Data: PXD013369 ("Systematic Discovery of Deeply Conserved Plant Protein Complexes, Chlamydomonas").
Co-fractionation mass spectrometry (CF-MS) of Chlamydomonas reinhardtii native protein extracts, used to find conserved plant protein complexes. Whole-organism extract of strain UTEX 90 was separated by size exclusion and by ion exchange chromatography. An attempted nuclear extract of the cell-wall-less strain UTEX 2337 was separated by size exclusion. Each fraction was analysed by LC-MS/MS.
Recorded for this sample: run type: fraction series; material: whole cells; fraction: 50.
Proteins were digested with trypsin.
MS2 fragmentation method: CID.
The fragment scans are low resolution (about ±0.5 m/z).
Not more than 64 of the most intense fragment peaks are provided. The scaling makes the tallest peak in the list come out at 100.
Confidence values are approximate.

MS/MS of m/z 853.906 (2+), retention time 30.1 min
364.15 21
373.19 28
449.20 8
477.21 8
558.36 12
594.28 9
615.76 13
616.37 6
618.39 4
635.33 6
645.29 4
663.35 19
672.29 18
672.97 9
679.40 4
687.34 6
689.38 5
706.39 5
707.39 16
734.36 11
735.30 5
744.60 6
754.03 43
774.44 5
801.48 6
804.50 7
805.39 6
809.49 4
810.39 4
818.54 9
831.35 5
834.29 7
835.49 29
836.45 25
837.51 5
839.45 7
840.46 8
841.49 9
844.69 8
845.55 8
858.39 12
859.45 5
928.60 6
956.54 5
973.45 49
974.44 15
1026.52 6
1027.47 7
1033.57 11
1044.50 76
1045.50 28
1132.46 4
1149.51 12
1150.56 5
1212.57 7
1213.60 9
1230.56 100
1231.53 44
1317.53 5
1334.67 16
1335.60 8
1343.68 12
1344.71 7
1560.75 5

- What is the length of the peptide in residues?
  15 residues.

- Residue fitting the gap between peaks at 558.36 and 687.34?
  Observed difference: 128.98. Matching residue: glutamate (E). Residue mass: 129.04.

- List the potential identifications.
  {"AEYIWADGNEGKPEK": "99%"}

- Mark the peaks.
  364.15	b3+
373.19	y3+
449.20	a4+
477.21	b4+
558.36	y5+
615.76	y11++
635.33	a5+
645.29	b5-H2O+
663.35	b5+
672.29	y12++
687.34	y6+
706.39	a6+
734.36	b6+
735.30	b6+ isotope
754.03	y13++
801.48	y7+
818.54	y14++
831.35	b7-H2O+
840.46	y8-H2O+
841.49	y8-NH3+
844.69	precursor-H2O++
858.39	y8+
859.45	y8+ isotope
956.54	y9-NH3+
973.45	y9+
974.44	y9+ isotope
1026.52	y10-H2O+
1027.47	y10-NH3+
1044.50	y10+
1045.50	y10+ isotope
1132.46	b10-NH3+
1149.51	b10+
1150.56	b10+ isotope
1212.57	y11-H2O+
1213.60	y11-NH3+
1230.56	y11+
1231.53	y11+ isotope
1317.53	b12-NH3+
1334.67	b12+
1335.60	b12+ isotope
1343.68	y12+
1344.71	y12+ isotope
1560.75	b14+

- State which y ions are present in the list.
  y3, y5, y6, y7, y8, y9, y10, y11, y12, y13 and y14.

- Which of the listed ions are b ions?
  b3, b4, b5, b6, b10, b12 and b14.

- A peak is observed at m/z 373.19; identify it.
  m/z 373.19 is assigned as y3+, that is, the last 3 residues (PEK), charge 1+.

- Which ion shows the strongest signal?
  The ion y11+ gives the peak at m/z 1230.56; it corresponds to the last 11 residues (WADGNEGKPEK), charge 1+.